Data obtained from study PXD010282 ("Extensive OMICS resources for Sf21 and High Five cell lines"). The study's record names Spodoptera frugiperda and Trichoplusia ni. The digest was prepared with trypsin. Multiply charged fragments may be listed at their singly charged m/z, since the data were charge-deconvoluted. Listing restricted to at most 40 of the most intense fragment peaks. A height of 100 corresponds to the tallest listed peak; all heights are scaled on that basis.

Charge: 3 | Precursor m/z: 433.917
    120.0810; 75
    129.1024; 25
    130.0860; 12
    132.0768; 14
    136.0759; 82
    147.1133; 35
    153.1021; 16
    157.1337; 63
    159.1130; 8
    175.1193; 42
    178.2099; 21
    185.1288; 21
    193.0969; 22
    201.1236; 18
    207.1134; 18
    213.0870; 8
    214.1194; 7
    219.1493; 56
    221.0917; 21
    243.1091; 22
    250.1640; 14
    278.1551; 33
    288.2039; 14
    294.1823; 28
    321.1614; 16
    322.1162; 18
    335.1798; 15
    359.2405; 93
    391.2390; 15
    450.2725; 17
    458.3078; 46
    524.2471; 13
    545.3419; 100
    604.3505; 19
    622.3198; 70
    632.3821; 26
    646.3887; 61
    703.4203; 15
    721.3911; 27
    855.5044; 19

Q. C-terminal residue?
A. R, that is, arginine.

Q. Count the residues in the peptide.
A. Number of residues: 13.

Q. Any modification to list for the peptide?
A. No, there is none to report.

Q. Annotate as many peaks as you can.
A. y1 +R (175.1193); y2 +L (288.2039); y3 +A (359.2405); y4 +V (458.3078); y5 +S (545.3419); y6 +T (646.3887); b2 +AI (185.1288); y9-H2O (855.5044); b6-NH3 (524.2471); a2 (157.1337); internal QGG (243.1091)

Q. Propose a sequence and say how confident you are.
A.
* AINQGGLTSVALR 99%

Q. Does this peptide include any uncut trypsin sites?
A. No missed sites.

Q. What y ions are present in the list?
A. y1, y2, y3, y4, y5 and y6.